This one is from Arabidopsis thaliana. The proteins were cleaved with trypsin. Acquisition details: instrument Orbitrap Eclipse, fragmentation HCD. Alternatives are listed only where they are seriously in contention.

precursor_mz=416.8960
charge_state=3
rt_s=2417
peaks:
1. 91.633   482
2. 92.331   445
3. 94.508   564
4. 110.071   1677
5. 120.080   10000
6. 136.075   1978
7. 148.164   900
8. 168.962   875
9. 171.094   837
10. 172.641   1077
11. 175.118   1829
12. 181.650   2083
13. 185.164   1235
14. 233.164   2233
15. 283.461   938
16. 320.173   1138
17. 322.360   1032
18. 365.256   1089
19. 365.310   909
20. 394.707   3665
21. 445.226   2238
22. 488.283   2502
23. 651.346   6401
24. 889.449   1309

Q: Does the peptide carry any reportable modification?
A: No modifications to list.

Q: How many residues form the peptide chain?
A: Residues: 10.

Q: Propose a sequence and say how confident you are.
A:
* FLVTHYIAER - 0.99

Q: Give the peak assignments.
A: {"175.118": "y1 +R", "488.283": "y4 +IAE", "651.346": "y5 +Y", "394.707": "y6++ +H", "889.449": "y7 +T", "445.226": "y7++", "233.164": "a2", "110.071": "immonium H", "120.080": "immonium F", "136.075": "immonium Y"}

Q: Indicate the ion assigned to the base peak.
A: The ion at m/z 120.080 is immonium F, corresponding to the immonium ion of phenylalanine.

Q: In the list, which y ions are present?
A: y1, y4, y5, y6 and y7.